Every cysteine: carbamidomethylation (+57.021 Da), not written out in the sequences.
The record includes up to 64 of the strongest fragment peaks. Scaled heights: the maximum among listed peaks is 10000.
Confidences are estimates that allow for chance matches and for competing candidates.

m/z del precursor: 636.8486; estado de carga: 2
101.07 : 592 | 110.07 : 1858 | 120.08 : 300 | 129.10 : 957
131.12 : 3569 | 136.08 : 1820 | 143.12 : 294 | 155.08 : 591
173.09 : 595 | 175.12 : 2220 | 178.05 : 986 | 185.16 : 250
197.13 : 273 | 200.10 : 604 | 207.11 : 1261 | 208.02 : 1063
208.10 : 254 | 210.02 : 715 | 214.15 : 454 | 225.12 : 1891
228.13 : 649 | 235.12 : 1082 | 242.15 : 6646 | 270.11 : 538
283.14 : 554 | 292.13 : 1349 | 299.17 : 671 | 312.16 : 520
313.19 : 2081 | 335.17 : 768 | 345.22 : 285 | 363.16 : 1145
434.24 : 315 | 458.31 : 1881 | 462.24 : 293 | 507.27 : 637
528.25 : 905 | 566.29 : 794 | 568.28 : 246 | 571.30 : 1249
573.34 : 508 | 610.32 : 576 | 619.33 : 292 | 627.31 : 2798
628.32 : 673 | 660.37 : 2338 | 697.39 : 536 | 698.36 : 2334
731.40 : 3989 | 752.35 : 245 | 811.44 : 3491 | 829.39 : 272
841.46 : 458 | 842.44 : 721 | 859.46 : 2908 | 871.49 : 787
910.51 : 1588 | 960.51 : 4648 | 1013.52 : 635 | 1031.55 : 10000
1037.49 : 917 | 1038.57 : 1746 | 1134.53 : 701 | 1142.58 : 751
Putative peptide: LQATQASDLAVR (99%)
Monoisotopic mass: 1271.6834 Da | Precursor error: -0.6 ppm | Bonds covered: 9 of 11 | Source protein: Fumarate reductase iron-sulfur subunit (RAM_11970, A0A9R0U7M8) | Taxon: Amycolatopsis mediterranei | Precursor neutral mass: 1271.683 Da | Stretches of unproven order: L1-Q2, A10-V11
Peak assignments: {"1031.55": "y10", "242.15": "b2", "960.51": "y9", "731.40": "y7", "859.46": "y8", "660.37": "y6", "175.12": "y1", "313.19": "b3", "225.12": "b2-NH3", "458.31": "y4", "571.30": "y11-H2O^2+", "1142.58": "y11-NH3", "842.44": "y8-NH3", "507.27": "y10-H2O^2+", "200.10": "internal QA", "173.09": "internal AT", "101.07": "imm. Q", "155.08": "internal AT-H2O", "573.34": "y5", "841.46": "y8-H2O", "214.15": "a2", "345.22": "y3"}
Probable co-eluting peptide: YAGAVLAVTHDR, 2+, precursor 636.83. Ions: b3 292.13, b4 363.16, b5 462.24, y4 528.25, y6 698.36, y7 811.44, y8 910.51, y10 1038.57

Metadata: Sample from Amycolatopsis mediterranei S699. Conditions of this sample: material: cells. Cleaved with trypsin. What were the spectra measured on? Q Exactive.